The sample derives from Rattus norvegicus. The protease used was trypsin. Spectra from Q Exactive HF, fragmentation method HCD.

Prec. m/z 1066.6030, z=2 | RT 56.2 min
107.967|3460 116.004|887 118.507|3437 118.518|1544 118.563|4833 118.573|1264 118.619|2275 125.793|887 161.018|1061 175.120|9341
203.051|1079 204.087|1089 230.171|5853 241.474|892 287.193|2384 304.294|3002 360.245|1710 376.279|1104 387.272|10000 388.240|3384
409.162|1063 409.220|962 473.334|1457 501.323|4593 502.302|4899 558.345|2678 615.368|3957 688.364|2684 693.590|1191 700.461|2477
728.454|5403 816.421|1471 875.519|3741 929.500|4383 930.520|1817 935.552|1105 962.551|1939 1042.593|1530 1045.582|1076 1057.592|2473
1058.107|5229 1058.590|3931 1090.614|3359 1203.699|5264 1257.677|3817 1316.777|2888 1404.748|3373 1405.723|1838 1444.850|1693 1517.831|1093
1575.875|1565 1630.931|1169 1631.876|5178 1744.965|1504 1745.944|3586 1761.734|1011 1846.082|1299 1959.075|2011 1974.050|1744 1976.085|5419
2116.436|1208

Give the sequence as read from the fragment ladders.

The precursor ion at m/z 1066.6030 carries charge 2+, so its neutral mass is 2131.191 Da.

y series read C-terminus first; origin at water plus a proton (19.018):
y1 175.120: +156.102 = R
y3 387.272: +212.152 = a gap that could be L/I + V
y4 502.302: +115.030 = D
y? 688.364: +186.062 = a gap that could be W, or A + D, or E + G
y? 816.421: +128.057 = Q
y? 929.500: +113.079 = L/I
y? 1042.593: +113.093 = L/I
y? 1257.677: +215.084 = a gap that could be N + T, or Q + S
y? 1404.748: +147.071 = F
y? 1517.831: +113.083 = L/I
y? 1631.876: +114.045 = perhaps N, or G + G
y? 1744.965: +113.089 = L/I
Intact peptide (MH+) less the final y ion: 387.23 = a gap that could be A + S, or G + T, after taking off the terminal +229.16

b ions: N-terminus first, starting mass one proton (1.007):
b1 287.193: +286.186 = G with the terminal +229.16
b2 388.240: +101.047 = T
b3 501.323: +113.083 = L/I
b4 558.345: +57.022 = G
b5 615.368: +57.023 = G
b6 728.454: +113.086 = L/I
b7 875.519: +147.065 = F
b8 962.551: +87.032 = S
b9 1090.614: +128.063 = Q
b10 1203.699: +113.085 = L/I
b11 1316.777: +113.078 = L/I
b12 1444.850: +128.073 = Q
b? 1745.944: +301.094 = a gap that could be D + W
Last b ion to whole peptide (MH+, less water): 368.24 = a gap of unknown composition

That gives (tmt)-GTLGGLFSQLLQ(186.062 Da)D(212.152 Da)R; these steps do not settle the rest. Leu and Ile weigh the same, so both are written L.

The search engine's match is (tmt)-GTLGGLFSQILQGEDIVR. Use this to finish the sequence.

186.062: GE, 186.064 by calculation
212.152: IV, 212.152 by calculation
Peptide mass: 2131.184 Da (calculated).

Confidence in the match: very high
What each peak is: 387.272 [y3] | 175.120 [y1] | 230.171 [intact tag] | 728.454 [b6] | 1203.699 [b10] | 1631.876 [y15] | 502.302 [y4] | 501.323 [b3] | 929.500 [y8] | 615.368 [b5] | 1257.677 [y11] | 875.519 [b7] | 1745.944 [b15] | 388.240 [b2] | 1404.748 [y12] | 1090.614 [b9] | 1316.777 [b11] | 688.364 [y6] | 558.345 [b4] | 700.461 [a6] | 1057.592 [precursor-18^2+] | 287.193 [b1] | 962.551 [b8] | 360.245 [a2] | 1444.850 [b12] | 1042.593 [y9] | 1744.965 [y16] | 816.421 [y7] | 473.334 [a3] | 1517.831 [y13]